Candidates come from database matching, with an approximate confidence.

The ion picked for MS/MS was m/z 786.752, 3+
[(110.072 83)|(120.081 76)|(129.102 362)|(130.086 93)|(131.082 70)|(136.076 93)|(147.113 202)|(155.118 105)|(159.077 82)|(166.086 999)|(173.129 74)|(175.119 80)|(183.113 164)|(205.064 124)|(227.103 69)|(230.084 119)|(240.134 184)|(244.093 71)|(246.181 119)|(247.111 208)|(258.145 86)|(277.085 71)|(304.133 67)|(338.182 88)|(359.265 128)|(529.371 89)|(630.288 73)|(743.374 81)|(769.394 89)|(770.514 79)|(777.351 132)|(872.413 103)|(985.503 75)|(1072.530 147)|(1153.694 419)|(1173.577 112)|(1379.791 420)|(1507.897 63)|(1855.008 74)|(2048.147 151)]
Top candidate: VM(+15.99)GSLAM(+15.99)EKPEPGTQLQGILVK (confidence 99%)
Modified residues: oxidation on M2 and oxidation on M7
Calculated monoisotopic mass: 2357.2335 Da
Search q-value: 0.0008
Observed mass: 2357.234 Da
What each peak is:
mz,ion
147.113,y1
246.181,y2
359.265,y3
529.371,y5
770.514,y7
1153.694,y11
1379.791,y13
1507.897,y14
1855.008,y17
247.111,b2
304.133,b3
129.102,y1-18
130.086,y1-17
2048.147,y20-64
183.113,b2-64
240.134,b3-64
258.145,int. GSL

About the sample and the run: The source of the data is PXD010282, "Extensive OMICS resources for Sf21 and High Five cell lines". The study covers Spodoptera frugiperda and Trichoplusia ni. Recorded for this sample: strain: Sf21; material: cells; extract: tryptic peptides, high pH reversed-phase prefractionated; method: MaxQuant Andromeda peak list, HCD FTMS. Proteolytic enzyme: trypsin. Where isotope peaks gave a fragment's charge, it was converted to its singly charged m/z.